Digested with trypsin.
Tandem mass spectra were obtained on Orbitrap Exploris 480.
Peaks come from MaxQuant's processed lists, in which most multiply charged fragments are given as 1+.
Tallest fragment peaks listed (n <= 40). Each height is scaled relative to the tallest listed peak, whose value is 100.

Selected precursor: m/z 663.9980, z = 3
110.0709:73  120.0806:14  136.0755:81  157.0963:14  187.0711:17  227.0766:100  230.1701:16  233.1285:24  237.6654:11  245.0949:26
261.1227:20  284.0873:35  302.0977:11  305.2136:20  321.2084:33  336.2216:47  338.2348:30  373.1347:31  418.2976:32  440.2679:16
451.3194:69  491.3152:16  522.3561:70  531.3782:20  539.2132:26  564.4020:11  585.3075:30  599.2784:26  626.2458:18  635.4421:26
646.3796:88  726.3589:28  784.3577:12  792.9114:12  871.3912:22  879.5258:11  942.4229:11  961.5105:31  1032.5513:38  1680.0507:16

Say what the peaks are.
136.0755 (imm. Y), 187.0711 (b2), 284.0873 (b3-18), 302.0977 (b3), 305.2136 (cleaved tag), 373.1347 (b4), 440.2679 (y5^2+), 451.3194 (y1), 522.3561 (y2), 539.2132 (internal-PYYD), 635.4421 (y3), 879.5258 (y5)

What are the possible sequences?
{"EGDAISPYYDPM(ox)IAK(tmtpro)": "90%", "EGDAISPYYDP(ox)MIAK(tmtpro)": "5%"}
The doubt is over which residue is modified.

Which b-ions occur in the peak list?
b2, b3 and b4.

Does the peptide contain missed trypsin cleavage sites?
No, none.